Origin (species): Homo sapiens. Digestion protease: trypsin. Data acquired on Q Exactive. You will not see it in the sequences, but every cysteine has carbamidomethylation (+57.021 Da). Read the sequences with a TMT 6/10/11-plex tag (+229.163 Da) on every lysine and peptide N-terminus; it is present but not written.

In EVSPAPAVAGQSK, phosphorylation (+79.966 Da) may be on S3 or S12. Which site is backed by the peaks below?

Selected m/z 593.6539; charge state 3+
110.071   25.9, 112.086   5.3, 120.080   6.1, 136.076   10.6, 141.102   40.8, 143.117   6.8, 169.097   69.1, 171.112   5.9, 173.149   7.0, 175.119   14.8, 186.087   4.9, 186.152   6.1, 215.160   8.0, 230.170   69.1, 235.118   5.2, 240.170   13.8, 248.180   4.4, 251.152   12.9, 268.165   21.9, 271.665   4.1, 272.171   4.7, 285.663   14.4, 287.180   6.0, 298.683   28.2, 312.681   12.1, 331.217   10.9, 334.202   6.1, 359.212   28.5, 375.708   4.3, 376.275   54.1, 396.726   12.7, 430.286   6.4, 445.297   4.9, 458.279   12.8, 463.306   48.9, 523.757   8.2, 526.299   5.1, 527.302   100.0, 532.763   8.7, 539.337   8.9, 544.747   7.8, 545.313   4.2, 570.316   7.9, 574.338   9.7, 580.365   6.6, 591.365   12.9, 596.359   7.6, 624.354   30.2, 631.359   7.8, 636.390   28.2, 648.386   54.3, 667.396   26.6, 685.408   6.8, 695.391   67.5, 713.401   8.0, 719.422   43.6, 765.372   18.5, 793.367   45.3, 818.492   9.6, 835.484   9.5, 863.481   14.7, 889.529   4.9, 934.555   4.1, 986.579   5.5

S3 is the modified position, so the peptide reads EVS[+79.9663]PAPAVAGQSK. Checked against y(2) at 463.306, y(4) at 648.386 and b(5) at 793.367: S3 fits, no fit for S12.

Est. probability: 0.99
Fragment matches: 376.28: y(1) | 463.31: y(2) | 591.37: y(3) | 648.39: y(4) | 719.42: y(5) | 818.49: y(6) | 889.53: y(7) | 986.58: y(8) | 359.21: b(1) | 458.28: b(2) | 793.37: b(5) | 445.30: y(2)-H2O | 574.34: y(3)-NH3 | 287.18: y(3)-H2O++ | 631.36: y(4)-NH3 | 527.30: b(3)-H3PO4 | 624.35: b(4)-H3PO4 | 695.39: b(5)-H3PO4 | 863.48: b(7)-H3PO4 | 331.22: a(1) | 430.29: a(2) | 765.37: a(5) | 141.10: internal-PA-CO | 143.12: internal-AV-CO | 169.10: internal-PA | 171.11: internal-AV | 186.09: internal-GQ | 268.17: internal-PAV | 230.17: whole tag